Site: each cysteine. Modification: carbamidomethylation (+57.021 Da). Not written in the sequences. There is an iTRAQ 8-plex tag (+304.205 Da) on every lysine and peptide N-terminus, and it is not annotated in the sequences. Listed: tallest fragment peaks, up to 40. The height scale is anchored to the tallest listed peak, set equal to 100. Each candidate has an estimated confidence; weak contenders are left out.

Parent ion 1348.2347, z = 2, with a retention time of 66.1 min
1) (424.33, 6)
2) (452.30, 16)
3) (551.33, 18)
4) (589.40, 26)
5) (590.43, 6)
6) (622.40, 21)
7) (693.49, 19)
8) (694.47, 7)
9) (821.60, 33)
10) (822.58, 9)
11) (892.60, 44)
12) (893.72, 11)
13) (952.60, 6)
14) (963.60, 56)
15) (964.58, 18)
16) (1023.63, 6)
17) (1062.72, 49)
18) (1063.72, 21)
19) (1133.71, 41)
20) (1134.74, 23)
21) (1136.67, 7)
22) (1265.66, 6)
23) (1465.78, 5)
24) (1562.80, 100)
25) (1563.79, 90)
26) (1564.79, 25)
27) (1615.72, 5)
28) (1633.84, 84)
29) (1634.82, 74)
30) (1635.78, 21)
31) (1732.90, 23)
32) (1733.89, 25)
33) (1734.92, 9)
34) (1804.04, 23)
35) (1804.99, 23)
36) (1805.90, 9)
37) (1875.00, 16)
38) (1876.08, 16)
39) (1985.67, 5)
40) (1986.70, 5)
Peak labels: 589.40 y5, 952.60 y8, 1023.63 y9, 1136.67 y10, 1265.66 y11, 1465.78 y13, 1562.80 y14, 1633.84 y15, 1732.90 y16, 1804.04 y17, 1875.00 y18, 452.30 b1, 551.33 b2, 622.40 b3, 693.49 b4, 821.60 b5, 892.60 b6, 963.60 b7, 1062.72 b8, 1133.71 b9, 424.33 a1, 590.43 y5 isotope, 694.47 b4 isotope, 822.58 b5 isotope, 893.72 b6 isotope, 964.58 b7 isotope, 1063.72 b8 isotope, 1134.74 b9 isotope, 1563.79 y14 isotope, 1634.82 y15 isotope, 1733.89 y16 isotope, 1804.99 y17 isotope, 1876.08 y18 isotope
Likeliest peptide: FVAAQAAVAPAEELAFTDSLITR
Chance of being right: 0.99
Bonds covered: 15 of 22; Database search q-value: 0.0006; Residues the ladder does not order: A11-E12, F16-D18, S19-R23

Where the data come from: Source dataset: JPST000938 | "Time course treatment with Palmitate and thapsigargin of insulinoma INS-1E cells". Sampled organism(s): Rattus rattus. The sample: material: INS-1E insulinoma cells; strain: INS-1E. Proteins were digested with trypsin. Run on LTQ Orbitrap Velos, fragmented with CID. Low-resolution MS/MS; allow 0.5 m/z on fragment masses.